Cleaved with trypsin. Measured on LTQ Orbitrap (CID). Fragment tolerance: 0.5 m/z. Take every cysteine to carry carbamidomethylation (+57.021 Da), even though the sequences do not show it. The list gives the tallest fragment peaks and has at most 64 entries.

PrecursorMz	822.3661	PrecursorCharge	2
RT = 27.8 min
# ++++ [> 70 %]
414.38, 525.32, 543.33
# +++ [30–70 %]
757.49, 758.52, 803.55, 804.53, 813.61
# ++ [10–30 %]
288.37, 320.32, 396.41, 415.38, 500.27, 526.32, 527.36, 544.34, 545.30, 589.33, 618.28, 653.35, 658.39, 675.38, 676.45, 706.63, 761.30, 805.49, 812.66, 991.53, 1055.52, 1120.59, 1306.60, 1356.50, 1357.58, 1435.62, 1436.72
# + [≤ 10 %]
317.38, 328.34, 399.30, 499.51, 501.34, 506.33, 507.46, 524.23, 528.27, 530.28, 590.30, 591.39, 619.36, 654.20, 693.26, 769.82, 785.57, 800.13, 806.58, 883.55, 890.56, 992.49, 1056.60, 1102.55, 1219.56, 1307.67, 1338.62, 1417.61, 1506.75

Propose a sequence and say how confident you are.
HAESVETEGDGEDLR (probable)

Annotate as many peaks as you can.
y2: 288.37
b5-H2O: 506.33
b5: 524.23
y5: 589.33
y5 isotope: 590.30
b6: 653.35
b6 isotope: 654.20
y7: 761.30
precursor-H2O++: 813.61
b8: 883.55
y8: 890.56
y9: 991.53
y9 isotope: 992.49
b10: 1055.52
b10 isotope: 1056.60
y10-H2O: 1102.55
y10: 1120.59
y11: 1219.56
y12: 1306.60
y12 isotope: 1307.67
b13-H2O: 1338.62
b13: 1356.50
b13 isotope: 1357.58
y13-H2O: 1417.61
y13: 1435.62
y13 isotope: 1436.72
y14: 1506.75